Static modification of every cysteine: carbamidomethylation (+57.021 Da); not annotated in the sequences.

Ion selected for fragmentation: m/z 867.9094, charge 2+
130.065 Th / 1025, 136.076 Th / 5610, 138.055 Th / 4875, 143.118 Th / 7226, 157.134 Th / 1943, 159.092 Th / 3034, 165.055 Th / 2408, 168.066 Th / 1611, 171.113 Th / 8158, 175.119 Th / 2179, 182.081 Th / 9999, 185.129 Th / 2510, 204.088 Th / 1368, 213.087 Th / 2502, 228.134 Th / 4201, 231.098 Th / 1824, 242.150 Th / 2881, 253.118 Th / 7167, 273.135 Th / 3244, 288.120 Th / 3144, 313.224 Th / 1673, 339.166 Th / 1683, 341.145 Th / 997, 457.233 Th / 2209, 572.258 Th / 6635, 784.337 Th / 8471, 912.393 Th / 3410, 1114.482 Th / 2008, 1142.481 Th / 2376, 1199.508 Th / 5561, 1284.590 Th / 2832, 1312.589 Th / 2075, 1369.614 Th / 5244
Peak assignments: y1 +Y = 182.081 | y2 +A = 253.118 | b3 +NWR = 457.233 | b4 +D = 572.258 | b6 +PD = 784.337 | b7 +Q = 912.393 | b9 +TE = 1142.481 | b10 +G = 1199.508 | b11 +L = 1312.589 | b12 +G = 1369.614 | a2 = 273.135 | a11 = 1284.590 | int GL-CO = 143.118 | int LA-CO = 157.134 | int GL = 171.113 | int LA = 185.129 | int DP = 213.087 | int GLG = 228.134 | int TE = 231.098 | int GLA = 242.150 | int TEG = 288.120 | int PDQ = 341.145 | imm. Y = 136.076 | imm. W = 159.092
Candidate peptides:
1) NWRDPDQTEGLGLAY, 99%
Modifications: none | Formula: C76H111N21O26 | Monoisotopic mass: 1733.8009 Da | Precursor error: +1.9 ppm | Bonds covered: 10 of 14 | Protein match: Gelsolin (GSN, Q28372) | Location: 344-358 | Taxon: Equus caballus | Neutral mass: 1733.804 Da | Cleavage: one end was not made by the enzyme

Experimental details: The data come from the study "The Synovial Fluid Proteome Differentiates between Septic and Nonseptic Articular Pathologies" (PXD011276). Organism: Equus caballus. Conditions of this sample: material: synovial fluid; health: healthy; collection: post mortem, abattoir; extract: ProteoMiner low-abundance protein enrichment, on-bead tryptic digest. Enzymatic digestion was performed using trypsin. The instrument used was Q Exactive.